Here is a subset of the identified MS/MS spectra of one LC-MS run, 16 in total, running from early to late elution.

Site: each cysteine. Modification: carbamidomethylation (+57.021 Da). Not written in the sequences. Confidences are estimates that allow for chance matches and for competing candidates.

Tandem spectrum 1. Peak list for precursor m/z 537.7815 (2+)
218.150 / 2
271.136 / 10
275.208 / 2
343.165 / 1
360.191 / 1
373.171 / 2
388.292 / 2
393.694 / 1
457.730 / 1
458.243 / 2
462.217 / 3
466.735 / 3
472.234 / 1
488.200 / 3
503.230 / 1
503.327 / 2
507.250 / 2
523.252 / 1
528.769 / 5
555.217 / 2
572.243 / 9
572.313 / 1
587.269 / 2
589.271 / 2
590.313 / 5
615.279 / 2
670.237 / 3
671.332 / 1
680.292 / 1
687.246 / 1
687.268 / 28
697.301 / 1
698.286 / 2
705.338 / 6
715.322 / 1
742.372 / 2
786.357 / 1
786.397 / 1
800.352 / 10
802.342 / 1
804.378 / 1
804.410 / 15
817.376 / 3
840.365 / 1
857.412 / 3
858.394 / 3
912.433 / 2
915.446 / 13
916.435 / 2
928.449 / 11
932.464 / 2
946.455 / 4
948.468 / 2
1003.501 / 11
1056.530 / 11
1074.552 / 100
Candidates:
1) RDANDDLKK (confidence 98%)
Intensity explained: 54%
Annotation: 275.208 is y2; 388.292 is y3; 555.217 is b5-NH3; 572.243 is b5; 670.237 is b6-NH3; 687.268 is b6; 786.397 is y7-NH3; 800.352 is b7; 928.449 is b8; 1074.552 is precursor
Looks chimeric with: AAQVDKEDAK/2 at m/z 537.78, with 218.150 is y2; 462.217 is y4; 590.313 is y5; 705.338 is y6; 742.372 is b7; 804.410 is y7; 932.464 is y8; 1003.501 is y9

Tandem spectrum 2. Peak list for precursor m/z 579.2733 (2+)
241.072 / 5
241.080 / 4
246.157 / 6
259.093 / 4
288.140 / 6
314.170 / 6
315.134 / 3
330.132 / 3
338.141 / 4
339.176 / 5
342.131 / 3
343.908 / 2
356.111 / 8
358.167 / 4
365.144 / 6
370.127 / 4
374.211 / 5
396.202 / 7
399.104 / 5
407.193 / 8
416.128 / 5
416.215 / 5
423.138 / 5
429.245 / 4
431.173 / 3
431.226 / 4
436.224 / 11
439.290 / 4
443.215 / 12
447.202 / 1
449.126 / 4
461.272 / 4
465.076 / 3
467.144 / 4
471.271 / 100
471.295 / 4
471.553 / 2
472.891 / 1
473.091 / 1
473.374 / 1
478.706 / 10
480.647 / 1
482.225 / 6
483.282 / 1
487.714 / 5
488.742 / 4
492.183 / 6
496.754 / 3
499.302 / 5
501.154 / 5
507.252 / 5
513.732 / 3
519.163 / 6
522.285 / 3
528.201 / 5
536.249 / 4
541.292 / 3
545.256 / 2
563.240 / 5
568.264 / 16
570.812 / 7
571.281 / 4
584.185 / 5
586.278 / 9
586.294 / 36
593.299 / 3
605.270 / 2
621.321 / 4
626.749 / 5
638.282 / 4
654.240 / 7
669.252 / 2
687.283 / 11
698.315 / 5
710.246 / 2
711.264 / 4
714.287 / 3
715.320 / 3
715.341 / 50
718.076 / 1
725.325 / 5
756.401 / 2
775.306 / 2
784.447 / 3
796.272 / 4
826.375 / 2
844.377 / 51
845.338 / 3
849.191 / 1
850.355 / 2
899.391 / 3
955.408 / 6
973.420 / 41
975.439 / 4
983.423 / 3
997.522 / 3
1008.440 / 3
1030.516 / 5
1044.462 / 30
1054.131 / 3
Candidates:
1) LAEEEDPQAR (confidence 99%)
Intensity explained: 55%
Annotation: 241.080 is EE-H2O internal; 246.157 is y2; 259.093 is EE internal; 314.170 is b3; 330.132 is AEE internal; 342.131 is EDP internal; 358.167 is y6^2+; 374.211 is y3; 443.215 is b4; 471.271 is y4; 478.706 is y8-NH3^2+; 513.732 is y9-H2O^2+; 586.294 is y5; 687.283 is b6; 698.315 is y6-NH3; 715.341 is y6; 826.375 is y7-H2O; 844.377 is y7; 955.408 is y8-H2O; 973.420 is y8; 983.423 is b9; 1044.462 is y9

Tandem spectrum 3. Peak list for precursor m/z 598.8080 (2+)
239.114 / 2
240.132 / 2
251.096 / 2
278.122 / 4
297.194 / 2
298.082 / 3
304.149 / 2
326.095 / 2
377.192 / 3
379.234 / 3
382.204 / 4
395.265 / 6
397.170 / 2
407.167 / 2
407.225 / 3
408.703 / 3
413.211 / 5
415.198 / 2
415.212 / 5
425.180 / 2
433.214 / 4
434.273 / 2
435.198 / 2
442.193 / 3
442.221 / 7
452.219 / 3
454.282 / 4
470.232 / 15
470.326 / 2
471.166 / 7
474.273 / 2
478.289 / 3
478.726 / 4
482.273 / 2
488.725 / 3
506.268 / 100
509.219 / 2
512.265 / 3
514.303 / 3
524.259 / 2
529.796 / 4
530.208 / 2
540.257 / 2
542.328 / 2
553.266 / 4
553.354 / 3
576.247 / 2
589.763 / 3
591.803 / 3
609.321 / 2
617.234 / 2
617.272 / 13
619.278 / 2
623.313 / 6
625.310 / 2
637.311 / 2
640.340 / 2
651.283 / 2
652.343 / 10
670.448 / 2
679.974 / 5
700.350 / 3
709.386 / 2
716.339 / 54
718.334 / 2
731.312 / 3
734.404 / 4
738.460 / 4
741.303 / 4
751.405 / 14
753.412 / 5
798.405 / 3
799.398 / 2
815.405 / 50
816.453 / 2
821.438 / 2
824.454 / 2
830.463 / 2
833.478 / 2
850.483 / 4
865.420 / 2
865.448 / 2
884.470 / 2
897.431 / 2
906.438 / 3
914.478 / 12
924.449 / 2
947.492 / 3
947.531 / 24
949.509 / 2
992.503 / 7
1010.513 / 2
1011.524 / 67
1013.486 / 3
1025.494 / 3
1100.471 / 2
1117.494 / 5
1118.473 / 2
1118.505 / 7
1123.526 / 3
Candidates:
1) GQPVVVM[+15.9949]GHEK (confidence 99%)
Intensity explained: 62%
Annotation: 382.204 is b4; 395.265 is PVVV internal; 413.211 is y3; 452.219 is y4-H2O; 470.232 is y4; 471.166 is M[+15.9949]GHE internal; 506.268 is y9^2+; 617.272 is y5; 652.343 is y6-CH4SO; 716.339 is y6; 751.405 is y7-CH4SO; 815.405 is y7; 914.478 is y8; 947.531 is y9-CH4SO; 1011.524 is y9

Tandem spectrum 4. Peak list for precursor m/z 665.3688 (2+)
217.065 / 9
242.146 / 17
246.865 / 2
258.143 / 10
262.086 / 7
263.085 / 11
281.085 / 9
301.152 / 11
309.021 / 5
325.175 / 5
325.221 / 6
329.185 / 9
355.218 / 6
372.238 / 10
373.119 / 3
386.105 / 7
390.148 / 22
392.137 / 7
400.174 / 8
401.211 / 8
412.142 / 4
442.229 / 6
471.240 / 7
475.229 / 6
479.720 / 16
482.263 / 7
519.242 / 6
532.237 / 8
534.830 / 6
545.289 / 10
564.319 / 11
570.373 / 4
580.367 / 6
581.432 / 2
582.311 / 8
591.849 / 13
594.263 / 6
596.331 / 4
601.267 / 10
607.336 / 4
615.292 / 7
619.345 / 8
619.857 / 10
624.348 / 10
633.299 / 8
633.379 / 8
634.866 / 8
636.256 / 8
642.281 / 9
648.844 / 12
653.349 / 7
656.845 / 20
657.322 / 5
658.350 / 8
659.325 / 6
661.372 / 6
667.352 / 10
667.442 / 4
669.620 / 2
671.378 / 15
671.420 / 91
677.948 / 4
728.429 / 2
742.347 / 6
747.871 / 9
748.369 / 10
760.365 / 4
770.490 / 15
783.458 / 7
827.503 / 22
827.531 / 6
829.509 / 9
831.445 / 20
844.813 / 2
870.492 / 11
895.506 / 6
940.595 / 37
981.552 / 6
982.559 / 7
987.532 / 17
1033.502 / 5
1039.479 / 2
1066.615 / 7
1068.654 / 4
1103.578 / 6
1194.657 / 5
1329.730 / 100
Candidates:
1) M[+15.9949]NQLGVTAKPVR (confidence 99%)
Intensity explained: 39%
Annotation: 258.143 is GVT internal; 262.086 is b2; 325.221 is KPV internal; 373.119 is b3-NH3; 390.148 is b3; 534.830 is y10^2+; 570.373 is y5; 591.849 is y11^2+; 659.325 is b6; 671.420 is y6; 760.365 is b7; 770.490 is y7; 827.503 is y8; 895.506 is b9-CH4SO; 940.595 is y9; 1068.654 is y10; 1329.730 is precursor

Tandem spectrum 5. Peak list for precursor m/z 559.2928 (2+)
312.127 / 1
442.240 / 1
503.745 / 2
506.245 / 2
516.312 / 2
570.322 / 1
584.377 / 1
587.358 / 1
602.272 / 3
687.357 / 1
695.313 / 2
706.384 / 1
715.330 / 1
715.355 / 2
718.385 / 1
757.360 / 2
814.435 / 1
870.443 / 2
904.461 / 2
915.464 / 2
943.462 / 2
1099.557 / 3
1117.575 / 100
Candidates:
1) GRDAMALVER (confidence 90%)
Intensity explained: 86%
Annotation: 312.127 is b3-NH3; 516.312 is y4; 570.322 is y5-NH3; 587.358 is y5; 602.272 is b6; 687.357 is a7; 715.355 is b7; 718.385 is y6; 814.435 is b8; 904.461 is y8; 943.462 is b9; 1117.575 is precursor

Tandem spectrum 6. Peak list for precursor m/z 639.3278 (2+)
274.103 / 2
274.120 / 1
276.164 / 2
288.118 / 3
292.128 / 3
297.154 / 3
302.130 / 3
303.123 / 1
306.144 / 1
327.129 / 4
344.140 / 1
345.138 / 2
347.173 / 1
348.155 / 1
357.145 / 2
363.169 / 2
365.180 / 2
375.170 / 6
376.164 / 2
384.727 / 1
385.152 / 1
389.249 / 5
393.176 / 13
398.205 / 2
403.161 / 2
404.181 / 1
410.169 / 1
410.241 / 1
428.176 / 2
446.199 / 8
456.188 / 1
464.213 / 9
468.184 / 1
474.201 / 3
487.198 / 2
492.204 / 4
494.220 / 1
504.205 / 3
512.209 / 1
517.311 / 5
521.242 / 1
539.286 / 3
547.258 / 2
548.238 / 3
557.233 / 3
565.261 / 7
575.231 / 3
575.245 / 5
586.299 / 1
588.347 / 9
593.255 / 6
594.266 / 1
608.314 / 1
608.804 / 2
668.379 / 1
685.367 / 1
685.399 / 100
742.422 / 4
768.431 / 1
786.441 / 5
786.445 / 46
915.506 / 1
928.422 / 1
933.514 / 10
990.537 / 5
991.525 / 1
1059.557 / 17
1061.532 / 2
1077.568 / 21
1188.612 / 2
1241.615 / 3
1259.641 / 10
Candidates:
1) AESGFTPAQITR (confidence 99%)
Intensity explained: 76%
Annotation: 274.103 is ESG internal; 274.120 is SGF-H2O internal; 276.164 is y2; 288.118 is b3; 292.128 is SGF internal; 297.154 is PAQ internal; 306.144 is GFT internal; 327.129 is b4-H2O; 345.138 is b4; 389.249 is y3; 393.176 is SGFT internal; 398.205 is TPAQ internal; 410.241 is PAQI internal; 464.213 is a5; 474.201 is b5-H2O; 492.204 is b5; 517.311 is y4; 539.286 is y10^2+; 565.261 is a6; 575.245 is b6-H2O; 588.347 is y5; 593.255 is b6; 668.379 is y6-NH3; 685.399 is y6; 768.431 is y7-H2O; 786.445 is y7; 915.506 is y8-H2O; 933.514 is y8; 990.537 is y9; 1059.557 is y10-H2O; 1077.568 is y10

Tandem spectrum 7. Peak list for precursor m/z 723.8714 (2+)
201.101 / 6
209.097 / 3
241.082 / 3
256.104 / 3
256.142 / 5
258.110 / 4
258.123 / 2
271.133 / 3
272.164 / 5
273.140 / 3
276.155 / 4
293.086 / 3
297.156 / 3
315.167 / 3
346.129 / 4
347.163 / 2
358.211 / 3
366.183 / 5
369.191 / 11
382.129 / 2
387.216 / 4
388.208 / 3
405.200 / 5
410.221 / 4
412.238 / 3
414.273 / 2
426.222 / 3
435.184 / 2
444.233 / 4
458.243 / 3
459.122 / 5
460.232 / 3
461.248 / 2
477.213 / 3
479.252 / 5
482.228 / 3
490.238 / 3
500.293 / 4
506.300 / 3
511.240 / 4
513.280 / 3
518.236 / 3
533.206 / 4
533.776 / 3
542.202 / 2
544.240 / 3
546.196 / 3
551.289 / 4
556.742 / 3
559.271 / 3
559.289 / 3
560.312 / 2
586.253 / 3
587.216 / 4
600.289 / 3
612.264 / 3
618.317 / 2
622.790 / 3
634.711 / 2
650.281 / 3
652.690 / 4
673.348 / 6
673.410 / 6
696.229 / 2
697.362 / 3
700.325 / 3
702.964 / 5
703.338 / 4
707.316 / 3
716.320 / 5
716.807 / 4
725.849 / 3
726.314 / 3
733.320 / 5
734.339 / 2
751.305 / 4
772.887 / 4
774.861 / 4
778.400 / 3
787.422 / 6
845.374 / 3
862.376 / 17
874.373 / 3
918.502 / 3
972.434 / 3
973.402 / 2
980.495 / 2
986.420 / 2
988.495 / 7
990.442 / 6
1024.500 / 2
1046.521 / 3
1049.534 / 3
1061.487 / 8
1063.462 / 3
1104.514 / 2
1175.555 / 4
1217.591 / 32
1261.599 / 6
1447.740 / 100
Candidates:
1) TKGGGVCDIVLGDR (confidence 90%)
Intensity explained: 11%
Annotation: 347.163 is y3; 600.289 is y12-H2O^2+; 673.348 is y13^2+; 787.422 is y7; 1046.521 is y9; 1217.591 is y12

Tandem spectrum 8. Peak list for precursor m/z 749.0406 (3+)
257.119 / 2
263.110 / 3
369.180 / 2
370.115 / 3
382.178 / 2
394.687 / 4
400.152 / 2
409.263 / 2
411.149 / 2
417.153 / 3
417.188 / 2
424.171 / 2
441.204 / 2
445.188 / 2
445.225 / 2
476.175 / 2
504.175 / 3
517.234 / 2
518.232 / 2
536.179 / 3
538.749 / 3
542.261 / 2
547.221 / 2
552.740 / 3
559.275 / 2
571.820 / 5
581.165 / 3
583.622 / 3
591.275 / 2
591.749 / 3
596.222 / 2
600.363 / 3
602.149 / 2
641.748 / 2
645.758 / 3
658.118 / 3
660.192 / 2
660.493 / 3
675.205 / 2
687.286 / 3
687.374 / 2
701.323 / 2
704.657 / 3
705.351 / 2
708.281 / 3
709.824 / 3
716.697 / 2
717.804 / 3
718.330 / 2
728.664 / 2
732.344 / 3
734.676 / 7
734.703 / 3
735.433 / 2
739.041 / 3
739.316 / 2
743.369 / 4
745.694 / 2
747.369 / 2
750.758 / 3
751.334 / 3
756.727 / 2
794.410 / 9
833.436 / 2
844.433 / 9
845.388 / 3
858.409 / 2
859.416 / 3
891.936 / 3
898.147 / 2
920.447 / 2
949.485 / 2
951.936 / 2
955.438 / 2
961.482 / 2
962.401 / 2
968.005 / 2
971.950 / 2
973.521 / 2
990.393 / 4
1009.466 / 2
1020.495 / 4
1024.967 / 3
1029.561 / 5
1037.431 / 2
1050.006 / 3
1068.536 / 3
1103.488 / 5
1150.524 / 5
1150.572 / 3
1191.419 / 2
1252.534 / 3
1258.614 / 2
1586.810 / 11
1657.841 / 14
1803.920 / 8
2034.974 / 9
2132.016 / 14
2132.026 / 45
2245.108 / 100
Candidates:
1) LPDDFAGACGVIGKPYSGHGVK (confidence 99%)
Intensity explained: 48%
Annotation: 441.204 is b4; 571.820 is y11^2+; 743.369 is precursor-NH3^3+; 747.369 is y7; 844.433 is y8; 971.950 is b19^2+; 1009.466 is y20-NH3^2+; 1029.561 is y10; 1050.006 is b21^2+; 1103.488 is b11; 1586.810 is y16; 1657.841 is y17; 2034.974 is y20; 2132.026 is y21; 2245.108 is precursor

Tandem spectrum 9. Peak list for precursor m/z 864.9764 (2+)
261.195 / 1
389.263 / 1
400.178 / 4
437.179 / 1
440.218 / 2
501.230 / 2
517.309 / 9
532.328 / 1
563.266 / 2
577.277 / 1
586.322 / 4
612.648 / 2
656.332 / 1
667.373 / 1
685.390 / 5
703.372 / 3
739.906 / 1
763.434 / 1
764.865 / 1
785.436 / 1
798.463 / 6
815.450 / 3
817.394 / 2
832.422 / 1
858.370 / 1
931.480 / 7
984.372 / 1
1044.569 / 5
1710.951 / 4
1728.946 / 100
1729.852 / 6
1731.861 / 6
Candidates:
1) VKDGATLILDADAGTLR (confidence 90%)
Intensity explained: 75%
Annotation: 517.309 is y5; 667.373 is b7-H2O; 685.390 is b7; 703.372 is y7; 798.463 is b8; 815.450 is y16^2+; 931.480 is y9; 1044.569 is y10; 1728.946 is precursor

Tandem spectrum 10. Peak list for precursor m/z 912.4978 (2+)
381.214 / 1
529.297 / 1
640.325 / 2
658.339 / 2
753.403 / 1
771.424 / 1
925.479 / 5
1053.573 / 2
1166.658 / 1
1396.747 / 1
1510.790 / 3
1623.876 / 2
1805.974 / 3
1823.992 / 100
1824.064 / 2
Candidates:
1) SLINTEIKPFTAQAYK (confidence 99%)
Intensity explained: 95%
Annotation: 381.214 is y3; 529.297 is b5; 640.325 is b6-H2O; 658.339 is b6; 771.424 is b7; 925.479 is y8; 1053.573 is y9; 1166.658 is y10; 1396.747 is y12; 1510.790 is y13; 1623.876 is y14; 1823.992 is precursor

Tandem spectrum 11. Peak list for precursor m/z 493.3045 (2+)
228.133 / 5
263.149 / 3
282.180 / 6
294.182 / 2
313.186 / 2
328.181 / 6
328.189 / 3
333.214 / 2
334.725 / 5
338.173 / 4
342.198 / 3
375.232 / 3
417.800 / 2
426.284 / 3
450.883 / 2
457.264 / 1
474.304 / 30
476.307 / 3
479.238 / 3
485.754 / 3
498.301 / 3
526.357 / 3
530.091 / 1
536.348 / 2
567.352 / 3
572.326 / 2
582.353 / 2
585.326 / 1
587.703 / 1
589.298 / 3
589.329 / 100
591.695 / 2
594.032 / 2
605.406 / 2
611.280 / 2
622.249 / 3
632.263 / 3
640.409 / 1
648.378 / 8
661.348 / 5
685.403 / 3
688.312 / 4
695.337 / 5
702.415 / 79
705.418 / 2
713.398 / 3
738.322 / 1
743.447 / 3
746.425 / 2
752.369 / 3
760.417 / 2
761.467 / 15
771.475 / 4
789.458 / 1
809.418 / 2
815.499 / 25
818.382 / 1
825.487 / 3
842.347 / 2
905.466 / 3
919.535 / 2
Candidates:
1) GLILDVISR (confidence 99%)
Intensity explained: 59%
Annotation: 328.189 is LDV internal; 375.232 is y3; 474.304 is y4; 589.329 is y5; 702.415 is y6; 815.499 is y7

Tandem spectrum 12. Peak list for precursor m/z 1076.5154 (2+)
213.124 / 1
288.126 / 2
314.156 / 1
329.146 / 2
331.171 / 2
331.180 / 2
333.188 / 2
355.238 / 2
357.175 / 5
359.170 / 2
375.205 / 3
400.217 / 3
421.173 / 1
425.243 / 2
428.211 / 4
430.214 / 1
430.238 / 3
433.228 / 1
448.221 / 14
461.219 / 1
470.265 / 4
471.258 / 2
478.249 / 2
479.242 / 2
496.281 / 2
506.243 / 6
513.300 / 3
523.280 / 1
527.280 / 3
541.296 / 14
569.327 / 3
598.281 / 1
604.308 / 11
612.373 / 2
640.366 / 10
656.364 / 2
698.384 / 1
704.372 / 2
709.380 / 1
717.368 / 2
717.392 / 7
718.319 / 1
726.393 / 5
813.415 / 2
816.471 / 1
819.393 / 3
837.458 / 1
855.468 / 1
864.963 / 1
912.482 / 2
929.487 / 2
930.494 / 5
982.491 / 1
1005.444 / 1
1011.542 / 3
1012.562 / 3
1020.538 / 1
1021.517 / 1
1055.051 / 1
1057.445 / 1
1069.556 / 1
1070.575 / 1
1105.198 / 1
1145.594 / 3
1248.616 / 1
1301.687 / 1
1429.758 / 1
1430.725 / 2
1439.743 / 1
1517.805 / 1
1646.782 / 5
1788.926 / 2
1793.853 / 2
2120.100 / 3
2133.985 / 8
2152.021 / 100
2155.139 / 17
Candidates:
1) MGGLFPDWTQSIDNMSKPK (confidence 90%)
Intensity explained: 41%
Annotation: 331.180 is a4; 355.238 is y3-NH3; 359.170 is b4; 478.249 is a5; 506.243 is b5; 704.372 is y6; 718.319 is b7; 819.393 is y7; 982.491 is y17^2+; 1005.444 is b9; 1248.616 is y11; 1646.782 is y14; 1793.853 is y15; 2152.021 is precursor

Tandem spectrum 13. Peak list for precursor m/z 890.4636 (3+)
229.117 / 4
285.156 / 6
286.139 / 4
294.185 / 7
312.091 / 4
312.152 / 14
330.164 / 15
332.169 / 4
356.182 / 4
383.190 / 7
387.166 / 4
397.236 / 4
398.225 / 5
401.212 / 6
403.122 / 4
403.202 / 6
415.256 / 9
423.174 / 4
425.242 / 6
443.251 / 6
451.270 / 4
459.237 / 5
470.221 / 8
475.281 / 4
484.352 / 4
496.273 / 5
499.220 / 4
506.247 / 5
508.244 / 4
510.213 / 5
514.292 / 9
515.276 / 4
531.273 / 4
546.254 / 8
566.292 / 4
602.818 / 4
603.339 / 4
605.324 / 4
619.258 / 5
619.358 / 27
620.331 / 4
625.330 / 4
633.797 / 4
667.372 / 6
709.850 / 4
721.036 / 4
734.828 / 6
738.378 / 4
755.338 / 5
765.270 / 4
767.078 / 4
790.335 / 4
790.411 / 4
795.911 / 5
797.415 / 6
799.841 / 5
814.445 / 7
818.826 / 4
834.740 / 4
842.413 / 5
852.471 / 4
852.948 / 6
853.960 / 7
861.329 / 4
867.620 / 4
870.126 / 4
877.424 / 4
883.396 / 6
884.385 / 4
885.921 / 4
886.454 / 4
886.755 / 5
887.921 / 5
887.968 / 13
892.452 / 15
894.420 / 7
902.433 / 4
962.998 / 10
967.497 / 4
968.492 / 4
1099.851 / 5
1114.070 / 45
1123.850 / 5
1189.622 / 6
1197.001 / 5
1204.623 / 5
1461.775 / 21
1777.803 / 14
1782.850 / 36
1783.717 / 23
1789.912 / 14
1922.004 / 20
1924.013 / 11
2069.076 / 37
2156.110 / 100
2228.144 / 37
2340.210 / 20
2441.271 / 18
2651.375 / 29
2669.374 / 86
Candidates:
1) LDTLASFFAIEEKPTGSKDPYALR (confidence 99%)
Intensity explained: 49%
Annotation: 229.117 is b2; 312.152 is b3-H2O; 330.164 is b3; 415.256 is a4; 425.242 is b4-H2O; 443.251 is b4; 496.273 is b5-H2O; 514.292 is b5; 602.818 is y11^2+; 619.358 is y5; 795.911 is y14^2+; 887.968 is y16^2+; 968.492 is b18^2+; 1114.070 is y20^2+; 1204.623 is y11; 1461.775 is y13; 1789.912 is b17-H2O; 1922.004 is y17; 2069.076 is y18; 2156.110 is y19; 2340.210 is y21; 2441.271 is y22; 2669.374 is precursor

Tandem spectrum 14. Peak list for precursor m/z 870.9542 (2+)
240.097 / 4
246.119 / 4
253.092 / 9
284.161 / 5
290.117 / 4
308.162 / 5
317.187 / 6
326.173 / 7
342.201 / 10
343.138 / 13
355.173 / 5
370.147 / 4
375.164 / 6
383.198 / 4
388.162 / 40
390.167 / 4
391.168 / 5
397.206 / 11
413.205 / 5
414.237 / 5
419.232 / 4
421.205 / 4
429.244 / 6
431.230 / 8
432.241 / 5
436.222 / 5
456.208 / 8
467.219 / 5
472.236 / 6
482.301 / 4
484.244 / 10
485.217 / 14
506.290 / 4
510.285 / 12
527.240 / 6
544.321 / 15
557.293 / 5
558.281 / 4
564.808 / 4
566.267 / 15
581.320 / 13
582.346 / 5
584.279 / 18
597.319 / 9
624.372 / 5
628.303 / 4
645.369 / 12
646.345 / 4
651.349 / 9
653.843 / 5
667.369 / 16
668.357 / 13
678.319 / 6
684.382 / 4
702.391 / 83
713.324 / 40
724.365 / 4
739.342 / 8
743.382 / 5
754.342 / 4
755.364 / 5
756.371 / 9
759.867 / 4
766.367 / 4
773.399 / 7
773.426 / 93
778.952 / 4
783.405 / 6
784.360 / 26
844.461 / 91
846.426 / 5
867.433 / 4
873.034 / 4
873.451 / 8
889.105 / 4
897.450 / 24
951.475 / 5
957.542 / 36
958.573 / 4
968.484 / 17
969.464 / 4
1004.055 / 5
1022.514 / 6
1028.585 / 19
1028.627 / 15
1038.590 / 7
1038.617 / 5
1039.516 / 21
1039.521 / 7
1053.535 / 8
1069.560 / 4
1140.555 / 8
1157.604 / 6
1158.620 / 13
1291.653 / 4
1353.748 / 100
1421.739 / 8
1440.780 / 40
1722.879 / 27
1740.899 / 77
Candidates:
1) GGWSPVEALAAGTINAAR (confidence 99%)
Intensity explained: 63%
Annotation: 284.161 is SPV internal; 308.162 is PVE-H2O internal; 326.173 is PVE internal; 370.147 is b4-H2O; 388.162 is b4; 397.206 is PVEA internal; 413.205 is SPVE internal; 431.230 is y4; 485.217 is b5; 506.290 is y11-NH3^2+; 544.321 is y5; 566.267 is b6-H2O; 584.279 is b6; 645.369 is y6; 684.382 is y7-H2O; 702.391 is y7; 713.324 is b7; 756.371 is a8; 773.426 is y8; 784.360 is b8; 844.461 is y9; 897.450 is b9; 957.542 is y10; 968.484 is b10; 1028.585 is y11; 1039.521 is b11; 1353.748 is y14; 1440.780 is y15; 1740.899 is precursor

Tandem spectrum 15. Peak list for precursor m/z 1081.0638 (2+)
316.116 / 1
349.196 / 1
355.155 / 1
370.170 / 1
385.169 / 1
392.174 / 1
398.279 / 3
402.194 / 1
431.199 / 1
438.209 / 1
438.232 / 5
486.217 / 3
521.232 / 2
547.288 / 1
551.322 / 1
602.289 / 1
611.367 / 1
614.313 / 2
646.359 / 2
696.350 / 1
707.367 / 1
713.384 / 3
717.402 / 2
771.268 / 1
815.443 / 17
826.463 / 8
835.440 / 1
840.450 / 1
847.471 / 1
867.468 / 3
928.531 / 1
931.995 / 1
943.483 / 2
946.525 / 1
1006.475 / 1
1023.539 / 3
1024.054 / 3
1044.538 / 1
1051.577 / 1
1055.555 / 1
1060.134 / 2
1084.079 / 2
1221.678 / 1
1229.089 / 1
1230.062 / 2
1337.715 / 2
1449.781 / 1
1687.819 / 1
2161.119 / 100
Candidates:
1) DAEIGKVYEEVLPPFEIGR (confidence 90%)
Intensity explained: 67%
Annotation: 316.116 is b3; 486.217 is b5; 614.313 is b6; 696.350 is b7-NH3; 713.384 is b7; 815.443 is y7; 835.440 is b15-H2O^2+; 928.531 is y8; 1023.539 is y18^2+; 2161.119 is precursor

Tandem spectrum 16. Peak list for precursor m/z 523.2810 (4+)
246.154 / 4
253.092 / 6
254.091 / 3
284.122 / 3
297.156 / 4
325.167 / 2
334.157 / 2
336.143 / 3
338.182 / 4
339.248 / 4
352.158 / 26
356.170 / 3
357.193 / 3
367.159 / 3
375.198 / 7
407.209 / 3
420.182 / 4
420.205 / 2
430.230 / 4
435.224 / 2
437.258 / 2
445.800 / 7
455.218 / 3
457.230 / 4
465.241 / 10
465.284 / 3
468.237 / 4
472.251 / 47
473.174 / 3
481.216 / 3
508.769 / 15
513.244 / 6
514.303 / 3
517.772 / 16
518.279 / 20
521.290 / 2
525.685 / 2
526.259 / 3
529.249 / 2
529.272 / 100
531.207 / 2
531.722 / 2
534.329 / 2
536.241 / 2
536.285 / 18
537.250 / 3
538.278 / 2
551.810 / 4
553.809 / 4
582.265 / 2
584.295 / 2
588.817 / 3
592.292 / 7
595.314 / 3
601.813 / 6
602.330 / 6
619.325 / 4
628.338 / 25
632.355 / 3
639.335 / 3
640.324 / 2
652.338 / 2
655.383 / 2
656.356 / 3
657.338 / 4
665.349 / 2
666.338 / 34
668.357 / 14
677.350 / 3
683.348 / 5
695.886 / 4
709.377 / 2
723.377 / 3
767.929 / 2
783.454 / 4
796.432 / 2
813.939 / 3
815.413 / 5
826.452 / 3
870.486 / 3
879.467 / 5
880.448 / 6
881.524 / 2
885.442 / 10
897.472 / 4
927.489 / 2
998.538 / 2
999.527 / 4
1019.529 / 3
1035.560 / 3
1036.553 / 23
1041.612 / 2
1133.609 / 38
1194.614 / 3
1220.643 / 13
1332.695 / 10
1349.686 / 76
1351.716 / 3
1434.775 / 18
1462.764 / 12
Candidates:
1) HDVIAFLTHVSEIVGPEAR (confidence 99%)
Intensity explained: 67%
Annotation: 246.154 is y2; 253.092 is b2; 284.122 is GPE internal; 338.182 is THV internal; 352.158 is b3; 357.193 is y3-H2O; 375.198 is y3; 455.218 is y4-NH3; 465.241 is b4; 472.251 is y4; 508.769 is b9-H2O^2+; 517.772 is b9^2+; 518.279 is b5-H2O; 521.290 is b14^3+; 529.272 is y5; 536.285 is b5; 601.813 is b11-H2O^2+; 628.338 is y6; 639.335 is b18^3+; 665.349 is b6-H2O; 666.338 is b12-H2O^2+; 683.348 is b6; 796.432 is b7; 879.467 is b8-H2O; 897.472 is b8; 1133.609 is b10; 1220.643 is b11; 1349.686 is b12; 1434.775 is a13; 1462.764 is b13

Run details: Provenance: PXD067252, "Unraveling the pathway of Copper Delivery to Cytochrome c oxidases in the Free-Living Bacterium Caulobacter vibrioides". The sample material stems from Caulobacter vibrioides NA1000. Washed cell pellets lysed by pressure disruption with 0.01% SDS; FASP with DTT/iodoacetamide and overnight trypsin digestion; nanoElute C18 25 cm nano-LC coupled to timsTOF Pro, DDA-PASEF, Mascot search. Experimental condition: strain: NA1000; material: whole cells. Digestion protease: trypsin. Run on timsTOF Pro.